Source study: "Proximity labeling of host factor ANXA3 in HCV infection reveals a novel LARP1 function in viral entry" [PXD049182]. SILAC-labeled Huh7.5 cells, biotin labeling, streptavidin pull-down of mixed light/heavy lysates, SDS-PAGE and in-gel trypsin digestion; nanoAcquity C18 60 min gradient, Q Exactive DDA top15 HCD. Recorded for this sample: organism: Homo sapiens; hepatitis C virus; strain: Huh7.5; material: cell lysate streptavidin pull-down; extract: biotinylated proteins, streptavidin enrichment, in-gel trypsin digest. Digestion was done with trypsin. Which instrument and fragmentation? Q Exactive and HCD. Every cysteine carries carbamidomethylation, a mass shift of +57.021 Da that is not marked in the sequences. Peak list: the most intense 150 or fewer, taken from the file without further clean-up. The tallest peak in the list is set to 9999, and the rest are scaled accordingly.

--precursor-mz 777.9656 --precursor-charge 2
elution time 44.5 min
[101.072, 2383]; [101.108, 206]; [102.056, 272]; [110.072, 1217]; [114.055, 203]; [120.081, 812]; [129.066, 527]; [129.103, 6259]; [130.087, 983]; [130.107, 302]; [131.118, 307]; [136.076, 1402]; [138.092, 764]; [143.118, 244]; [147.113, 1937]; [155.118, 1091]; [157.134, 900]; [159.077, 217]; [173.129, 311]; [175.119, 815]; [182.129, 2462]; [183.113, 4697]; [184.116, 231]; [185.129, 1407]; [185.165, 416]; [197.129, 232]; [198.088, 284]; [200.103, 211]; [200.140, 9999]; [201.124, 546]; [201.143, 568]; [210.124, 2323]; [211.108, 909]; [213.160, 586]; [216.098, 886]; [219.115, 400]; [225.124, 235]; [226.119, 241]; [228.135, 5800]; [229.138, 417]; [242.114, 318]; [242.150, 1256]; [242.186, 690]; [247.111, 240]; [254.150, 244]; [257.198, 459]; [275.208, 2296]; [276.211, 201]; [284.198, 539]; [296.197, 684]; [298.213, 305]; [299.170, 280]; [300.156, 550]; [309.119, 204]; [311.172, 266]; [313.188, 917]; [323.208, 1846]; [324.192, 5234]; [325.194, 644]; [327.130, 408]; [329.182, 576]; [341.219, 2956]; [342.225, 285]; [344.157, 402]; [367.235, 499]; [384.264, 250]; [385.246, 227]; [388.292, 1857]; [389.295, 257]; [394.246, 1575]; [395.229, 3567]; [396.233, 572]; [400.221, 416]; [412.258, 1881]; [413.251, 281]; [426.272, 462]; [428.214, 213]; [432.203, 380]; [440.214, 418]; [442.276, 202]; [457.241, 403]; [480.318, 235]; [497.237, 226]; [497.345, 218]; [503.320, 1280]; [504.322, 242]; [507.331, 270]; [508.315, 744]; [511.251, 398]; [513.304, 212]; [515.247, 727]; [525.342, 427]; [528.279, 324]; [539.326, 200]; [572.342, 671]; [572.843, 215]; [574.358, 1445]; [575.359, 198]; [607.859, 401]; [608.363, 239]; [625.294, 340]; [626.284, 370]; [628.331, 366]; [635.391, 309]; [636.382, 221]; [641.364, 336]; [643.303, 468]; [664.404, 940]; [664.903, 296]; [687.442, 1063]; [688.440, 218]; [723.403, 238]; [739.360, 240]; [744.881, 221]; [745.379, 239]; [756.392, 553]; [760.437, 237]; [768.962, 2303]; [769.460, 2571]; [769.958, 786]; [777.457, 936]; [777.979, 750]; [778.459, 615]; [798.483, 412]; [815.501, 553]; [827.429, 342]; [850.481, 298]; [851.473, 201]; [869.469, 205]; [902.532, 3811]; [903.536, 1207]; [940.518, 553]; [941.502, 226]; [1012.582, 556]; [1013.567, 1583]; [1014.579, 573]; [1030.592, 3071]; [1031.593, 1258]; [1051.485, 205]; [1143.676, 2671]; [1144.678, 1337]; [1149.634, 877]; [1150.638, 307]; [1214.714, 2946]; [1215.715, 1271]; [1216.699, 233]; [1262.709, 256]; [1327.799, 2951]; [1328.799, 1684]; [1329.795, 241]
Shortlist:
- QLVALLKDEERLK [90%]
Modified residues: none | Chemical formula: C69H123N19O21 | Matched intensity: 41% | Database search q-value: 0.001 | Protein: Epsin-2 (EPN2, O95208) | Residues: 129-141 | Observed mass: 1553.917 Da | Order taken from the database: Q1-L2, L6-L12
Ions assigned: 129.103 y1-H2O, 324.192 b3-NH3, 395.229 b4-NH3, 1030.592 y8, 341.219 b3, 1214.714 y10, 1143.676 y9, 769.460 p-NH3 2+, 101.072 a1, 768.962 p-H2O 2+, 147.113 y1, 412.258 b4, 323.208 b3-H2O, 1013.567 y8-NH3, 394.246 b4-H2O, 1144.678 y9 M+1, 1215.715 y10 M+1, 1031.593 y8 M+1, 242.150 b2, 130.087 y1-NH3, 769.958 p-NH3 2+ M+1, 508.315 b5-NH3, 242.186 y2-H2O, 572.342 y9 2+, 325.194 b3-NH3 M+1, 1014.579 y8-NH3 M+1, 396.233 b4-NH3 M+1, 1012.582 y8-H2O, 284.198 int LVA, 525.342 b5, 607.859 y10 2+, 528.279 int EERL, 298.213 int ALL, 130.107 y1-H2O M+1, 342.225 b3 M+1, 102.056 immonium E, 507.331 b5-H2O, 384.264 a4, 608.363 y10 2+ M+1, 225.124 b2-NH3, 497.345 a5, 572.843 y9 2+ M+1, 101.108 immonium K